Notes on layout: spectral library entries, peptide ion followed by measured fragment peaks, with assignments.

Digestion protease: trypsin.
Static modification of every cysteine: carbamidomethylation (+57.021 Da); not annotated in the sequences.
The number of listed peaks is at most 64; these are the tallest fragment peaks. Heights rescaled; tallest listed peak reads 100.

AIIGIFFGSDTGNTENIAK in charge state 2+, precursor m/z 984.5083
136.052 1
136.062 100
136.076 6
143.118 2
147.113 3 [y1]
155.082 1
157.133 12 [a2]
169.134 6
171.113 3
175.119 9
185.129 11 [b2]
197.129 3
199.180 2
201.125 3 [y2-NH3]
215.140 1
218.150 4 [y2]
226.119 2
228.134 3
240.134 3
242.150 12
244.093 2
253.192 3
259.112 2
261.125 4
267.148 3
284.197 8 [internal IIG]
293.098 8
310.212 2
312.049 11
312.191 9
318.181 3 [internal GIF]
327.238 10 [a4]
330.060 32
355.234 26 [b4]
378.094 2
389.218 6
410.026 9
423.195 2
428.035 32
440.325 3
445.277 4 [y4]
457.282 4
479.183 1
502.300 3
508.003 22
536.287 2
574.314 2 [y5]
603.264 3
675.369 2 [y6]
707.789 1
738.338 3
766.321 6
767.338 2
777.378 2
786.906 2
847.444 2
947.478 8 [y9]
1020.429 2
1063.489 2
1149.527 2 [y11]
1206.564 14 [y12]
1353.614 2 [y13]
1500.680 2 [y14]
1571.771 2
Posterior probability: 98%

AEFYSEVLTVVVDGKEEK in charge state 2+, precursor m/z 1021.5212
147.113 10 [y1]
173.093 11 [a2]
175.119 32
183.149 5
186.087 6
187.144 5 [internal LT-CO]
197.128 7 [internal LT-H2O]
201.087 88 [b2]
201.124 13 [internal TV]
215.138 8 [internal LT]
217.080 5
226.119 7
229.094 10
233.091 5 [internal YS-H2O]
251.103 10 [internal YS]
259.110 9 [internal EF-H2O]
270.109 8
272.173 10
277.119 13 [internal EF]
283.143 39
293.099 10
296.196 10
298.140 9 [internal SEV-H2O]
312.049 39
316.151 13 [internal SEV]
330.060 100
348.155 51 [b3]
350.477 5
380.151 13
386.392 5
387.187 15 [y3-H2O]
399.150 8
405.198 6 [y3]
410.025 27
428.037 90
508.004 44
509.200 6
511.219 10 [b4]
546.224 17
550.777 6
572.303 11 [y5-H2O]
590.315 82 [y5]
619.314 7
705.344 15 [y6]
767.871 25
798.364 11
804.415 35 [y7]
817.392 7
826.389 7
903.472 69 [y8]
934.410 7
961.457 7
1002.549 13 [y9]
1003.534 12
1103.599 96 [y10]
1199.668 8 [y11-NH3]
1216.677 66 [y11]
1315.754 14 [y12]
1316.739 8
1531.823 9 [y14]
1763.794 7
1824.706 7
1986.209 7
2061.160 8
Posterior probability: 99%

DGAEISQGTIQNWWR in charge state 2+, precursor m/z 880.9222
129.066 5 [internal GA]
136.062 22
136.076 2
145.061 3 [a2]
148.025 5
158.092 2 [y1-NH3]
159.092 3 [imm(W)]
173.056 33 [b2]
175.119 16 [y1]
197.128 6 [internal TI-H2O]
198.087 7
199.071 12
201.087 15 [internal AE]
201.123 3 [internal IS]
215.139 4 [internal TI]
216.098 13 [a3]
225.124 3 [internal EI-H2O]
226.082 8 [b3-H2O]
241.119 4
243.134 3 [internal EI]
244.093 55 [b3]
258.108 10 [internal GAE]
286.103 3
296.087 2
310.102 4
312.049 4
312.154 7
313.115 2
330.060 7
344.170 5 [y2-NH3]
345.139 11 [a4]
355.125 9 [b4-H2O]
361.198 20 [y2]
373.135 52 [b4]
415.148 2
428.037 6
440.215 3
441.198 5
458.225 4 [a5]
460.166 2
470.136 2
486.218 5 [b5]
538.299 4
547.278 12 [y3]
644.296 4 [y4-NH3]
661.322 24 [y4]
772.352 7 [y5-NH3]
789.380 28 [y5]
902.464 21 [y6]
941.418 6
1003.513 15 [y7]
1042.519 8 [y8-H2O]
1054.495 2
1060.533 76 [y8]
1125.533 2
1170.590 3 [y9-H2O]
1171.577 7
1172.563 5
1188.591 29 [y9]
1240.576 8
1257.616 4 [y10-H2O]
1258.598 12 [y10-NH3]
1275.622 100 [y10]
1388.705 19 [y11]
Posterior probability: 99%